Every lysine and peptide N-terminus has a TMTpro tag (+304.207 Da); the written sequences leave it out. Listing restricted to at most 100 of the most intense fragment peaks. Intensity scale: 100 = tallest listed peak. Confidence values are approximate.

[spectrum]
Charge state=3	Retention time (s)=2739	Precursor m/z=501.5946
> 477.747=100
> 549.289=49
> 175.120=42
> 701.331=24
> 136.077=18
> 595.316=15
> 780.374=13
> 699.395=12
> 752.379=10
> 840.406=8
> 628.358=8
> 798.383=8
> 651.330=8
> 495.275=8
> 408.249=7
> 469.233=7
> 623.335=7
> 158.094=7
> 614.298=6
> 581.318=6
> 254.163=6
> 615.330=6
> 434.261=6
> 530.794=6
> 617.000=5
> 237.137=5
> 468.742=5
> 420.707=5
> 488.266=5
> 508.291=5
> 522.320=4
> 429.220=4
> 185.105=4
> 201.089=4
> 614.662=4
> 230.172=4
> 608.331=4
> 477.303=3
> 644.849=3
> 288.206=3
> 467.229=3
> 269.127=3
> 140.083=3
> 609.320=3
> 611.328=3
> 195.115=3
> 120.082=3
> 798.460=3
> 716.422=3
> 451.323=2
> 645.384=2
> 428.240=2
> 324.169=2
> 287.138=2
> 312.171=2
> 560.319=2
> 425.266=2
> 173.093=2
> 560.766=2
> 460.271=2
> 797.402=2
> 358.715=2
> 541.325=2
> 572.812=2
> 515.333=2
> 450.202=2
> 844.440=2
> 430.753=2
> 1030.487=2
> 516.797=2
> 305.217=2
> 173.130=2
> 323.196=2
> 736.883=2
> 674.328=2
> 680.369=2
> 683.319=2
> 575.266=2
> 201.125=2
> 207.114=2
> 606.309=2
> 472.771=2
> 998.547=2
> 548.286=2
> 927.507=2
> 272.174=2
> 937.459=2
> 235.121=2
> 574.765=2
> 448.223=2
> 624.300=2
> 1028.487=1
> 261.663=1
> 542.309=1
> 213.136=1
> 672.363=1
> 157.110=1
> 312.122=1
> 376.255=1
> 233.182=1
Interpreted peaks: 120.082 (imm F) | 136.077 (imm Y) | 157.110 (y1-18) | 158.094 (y1-17) | 175.120 (y1) | 254.163 (PR internal) | 287.138 (y2-17) | 305.217 (intact tag) | 420.707 (y6-17^2) | 429.220 (y6^2) | 434.261 (b1) | 450.202 (y3-17) | 467.229 (y3) | 468.742 (y7-18^2) | 469.233 (y7-17^2) | 477.747 (y7^2) | 488.266 (PRSF internal) | 549.289 (b2) | 614.298 (y4) | 651.330 (PRSFY internal) | 683.319 (y5-18) | 701.331 (y5) | 780.374 (PRSFYE internal) | 840.406 (y6-17) | 937.459 (y7-17)
Rank 1: EDPRSFYER - very high
Modifications: only the fixed ones
Calculated mass: 1501.7486 Da
Error: +8.9 ppm
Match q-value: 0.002
Precursor neutral mass: 1501.762 Da
Residues the ladder does not order: Y7-E8

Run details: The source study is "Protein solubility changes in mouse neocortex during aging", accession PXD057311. The material is from Mus musculus. Experimental condition: run type: fraction series; material: neocortex; fraction: basic pH fraction 42. Digestion of the proteins employed trypsin. For these measurements the instrument was Orbitrap Exploris 480 and fragmentation was done by HCD.